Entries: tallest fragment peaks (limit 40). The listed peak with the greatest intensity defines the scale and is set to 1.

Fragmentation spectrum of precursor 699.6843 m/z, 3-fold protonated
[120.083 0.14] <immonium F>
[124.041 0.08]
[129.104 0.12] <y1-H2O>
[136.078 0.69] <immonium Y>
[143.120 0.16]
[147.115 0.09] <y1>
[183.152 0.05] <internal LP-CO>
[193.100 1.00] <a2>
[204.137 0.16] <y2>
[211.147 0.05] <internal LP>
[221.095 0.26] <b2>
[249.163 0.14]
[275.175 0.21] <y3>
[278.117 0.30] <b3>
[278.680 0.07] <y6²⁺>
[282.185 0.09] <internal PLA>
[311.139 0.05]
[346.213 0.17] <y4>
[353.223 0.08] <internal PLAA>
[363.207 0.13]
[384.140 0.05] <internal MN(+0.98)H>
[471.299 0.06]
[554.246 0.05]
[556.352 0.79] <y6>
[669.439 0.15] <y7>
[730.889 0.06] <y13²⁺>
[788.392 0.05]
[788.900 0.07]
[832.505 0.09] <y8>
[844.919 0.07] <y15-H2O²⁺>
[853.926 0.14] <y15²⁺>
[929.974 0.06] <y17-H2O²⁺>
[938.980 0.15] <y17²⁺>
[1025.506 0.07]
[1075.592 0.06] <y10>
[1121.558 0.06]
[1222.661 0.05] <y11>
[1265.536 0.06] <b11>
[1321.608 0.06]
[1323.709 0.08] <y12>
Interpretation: GYGIMN(+0.98)HTFDQYLPLAAGK (near certain)
Calculated mass: 2096.0037 Da
Mass error: +13.0 ppm
Matched intensity: 84%
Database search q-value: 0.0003
Species: Carnobacterium maltaromaticum
Neutral mass: 2096.031 Da
Residues the ladder does not order: G1-Y2, M5-N6, D10-Q11, P14-L15

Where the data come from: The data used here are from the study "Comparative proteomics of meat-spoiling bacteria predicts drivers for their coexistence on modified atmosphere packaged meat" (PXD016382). Sample details: material: bacterial cells; medium: meat simulation medium; time: exponential growth phase. The protease here was trypsin. Setup: Q Exactive HF-X, HCD.